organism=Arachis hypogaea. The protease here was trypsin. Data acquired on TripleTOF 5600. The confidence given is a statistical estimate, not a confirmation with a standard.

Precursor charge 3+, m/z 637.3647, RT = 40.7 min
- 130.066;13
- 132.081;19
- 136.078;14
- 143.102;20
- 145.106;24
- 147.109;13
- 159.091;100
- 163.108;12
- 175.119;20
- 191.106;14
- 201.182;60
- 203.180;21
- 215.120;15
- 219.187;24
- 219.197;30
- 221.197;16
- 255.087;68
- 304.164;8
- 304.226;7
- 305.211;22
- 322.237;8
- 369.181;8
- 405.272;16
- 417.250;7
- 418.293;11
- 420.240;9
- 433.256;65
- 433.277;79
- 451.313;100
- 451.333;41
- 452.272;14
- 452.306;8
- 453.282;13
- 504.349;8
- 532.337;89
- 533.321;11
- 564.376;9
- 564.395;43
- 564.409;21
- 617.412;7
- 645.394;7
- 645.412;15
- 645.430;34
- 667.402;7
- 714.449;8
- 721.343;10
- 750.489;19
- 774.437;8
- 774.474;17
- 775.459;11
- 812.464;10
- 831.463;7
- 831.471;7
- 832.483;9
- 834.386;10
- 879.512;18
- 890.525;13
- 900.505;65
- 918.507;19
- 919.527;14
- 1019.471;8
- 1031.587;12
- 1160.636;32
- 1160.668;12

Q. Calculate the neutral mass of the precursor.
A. Taking the proton mass 1.00728 off the m/z and then multiplying by 3 gives 1909.072 Da.

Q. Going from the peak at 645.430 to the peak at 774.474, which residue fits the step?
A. The gap amounts to 129.044; the matching residue is glutamate (E) at residue mass 129.043.

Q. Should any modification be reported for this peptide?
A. Yes, specifically an iTRAQ 8-plex tag on the N-terminus and an iTRAQ 8-plex tag on K11.

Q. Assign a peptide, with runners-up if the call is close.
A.
* [iTRAQ8plex]-QVLEGSLEWLK[iTRAQ8plex] 99%

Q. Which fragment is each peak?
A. [(159.091, "imm. W"), (305.211, "whole tag"), (405.272, "a1"), (433.277, "b1"), (451.313, "y1"), (504.349, "a2"), (532.337, "b2"), (564.409, "y2"), (645.430, "b3"), (750.489, "y3"), (774.474, "b4"), (831.471, "b5"), (879.512, "y4"), (890.525, "a6"), (900.505, "b6-H2O"), (918.507, "b6"), (1031.587, "b7"), (1160.636, "b8")]

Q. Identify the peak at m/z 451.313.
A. The identity of the m/z 451.313 peak is y1: the last residue (K), charge 1+.